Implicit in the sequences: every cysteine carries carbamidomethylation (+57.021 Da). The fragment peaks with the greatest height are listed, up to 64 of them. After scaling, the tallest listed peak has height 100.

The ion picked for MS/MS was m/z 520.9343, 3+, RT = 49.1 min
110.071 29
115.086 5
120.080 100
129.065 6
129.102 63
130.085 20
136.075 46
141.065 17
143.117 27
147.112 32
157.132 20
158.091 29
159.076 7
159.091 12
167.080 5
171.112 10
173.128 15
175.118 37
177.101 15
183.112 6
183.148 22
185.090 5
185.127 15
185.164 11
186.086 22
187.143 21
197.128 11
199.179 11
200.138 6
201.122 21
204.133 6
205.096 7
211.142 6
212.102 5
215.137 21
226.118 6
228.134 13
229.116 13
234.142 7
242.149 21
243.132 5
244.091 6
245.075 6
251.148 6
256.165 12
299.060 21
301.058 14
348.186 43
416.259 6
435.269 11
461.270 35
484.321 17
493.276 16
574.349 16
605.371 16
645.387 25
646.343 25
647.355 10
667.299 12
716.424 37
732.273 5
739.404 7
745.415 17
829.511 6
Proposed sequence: NASSDEQIAAIIGGSK
Est. probability: 99%
Chemical formula: C64H109N19O26; Theoretical neutral mass: 1559.7791 Da; Matched intensity: 32%; Backbone bonds with an ion: 9 of 15; Organism: Phaeodactylum tricornutum; Precursor neutral mass: 1559.781 Da; Order not shown by the fragments: N1-A2, S3-Q7
Fragment matches: 147.112 y1, 234.142 y2, 348.186 y4, 461.270 y5, 574.349 y6, 645.387 y7, 716.424 y8, 829.511 y9, 186.086 b2, 732.273 b7, 129.102 y1-H2O, 130.085 y1-NH3, 158.091 a2, 228.134 int IGG, 256.165 int IAA

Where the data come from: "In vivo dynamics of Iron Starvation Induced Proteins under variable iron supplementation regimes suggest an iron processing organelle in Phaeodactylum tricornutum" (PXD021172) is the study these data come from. The origin of the sample is Phaeodactylum tricornutum. Conditions of this sample: material: cells. Protease: trypsin. The data come from Q Exactive Plus.